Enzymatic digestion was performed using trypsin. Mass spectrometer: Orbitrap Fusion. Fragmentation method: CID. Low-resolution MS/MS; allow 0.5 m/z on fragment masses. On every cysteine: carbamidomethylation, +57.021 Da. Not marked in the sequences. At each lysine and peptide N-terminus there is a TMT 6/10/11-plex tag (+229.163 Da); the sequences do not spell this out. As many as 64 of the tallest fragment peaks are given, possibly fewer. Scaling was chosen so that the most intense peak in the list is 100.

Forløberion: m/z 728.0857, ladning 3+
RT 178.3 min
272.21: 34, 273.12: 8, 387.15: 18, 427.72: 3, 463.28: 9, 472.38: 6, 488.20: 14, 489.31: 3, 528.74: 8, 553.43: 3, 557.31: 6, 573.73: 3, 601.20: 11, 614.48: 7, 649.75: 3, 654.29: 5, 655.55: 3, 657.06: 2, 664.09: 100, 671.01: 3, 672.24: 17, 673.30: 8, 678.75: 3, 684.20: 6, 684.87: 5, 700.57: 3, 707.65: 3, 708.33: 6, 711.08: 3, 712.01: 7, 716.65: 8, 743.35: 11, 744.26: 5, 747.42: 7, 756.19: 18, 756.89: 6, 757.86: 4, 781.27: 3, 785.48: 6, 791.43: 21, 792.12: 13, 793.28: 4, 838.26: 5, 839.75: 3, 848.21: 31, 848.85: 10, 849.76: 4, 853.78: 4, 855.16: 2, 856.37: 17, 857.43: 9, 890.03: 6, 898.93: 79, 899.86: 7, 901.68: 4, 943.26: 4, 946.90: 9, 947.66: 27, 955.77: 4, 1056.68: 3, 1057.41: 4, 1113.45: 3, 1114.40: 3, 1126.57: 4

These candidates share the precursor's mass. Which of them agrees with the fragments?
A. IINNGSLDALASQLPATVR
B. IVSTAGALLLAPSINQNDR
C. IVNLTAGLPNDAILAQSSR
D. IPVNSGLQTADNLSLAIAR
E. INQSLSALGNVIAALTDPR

E, that is, INQSLSALGNVIAALTDPR. Looking at matched b and y ions, we get 5 for A, 2 for B, 3 for C, 3 for D and 15 for E.

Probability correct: 0.99
Peaks accounted for:
272.21,y2
387.15,y3
488.20,y4
489.31,y4 13C
601.20,y5
664.09,b11²⁺
672.24,y6 or b4
743.35,y7
744.26,y7 13C
756.19,y15²⁺ or b13²⁺
785.48,b5
791.43,b14²⁺
848.21,b15²⁺
856.37,y8
857.43,y8 13C
898.93,b16²⁺
946.90,b17-H2O²⁺
1056.68,b8
1126.57,y11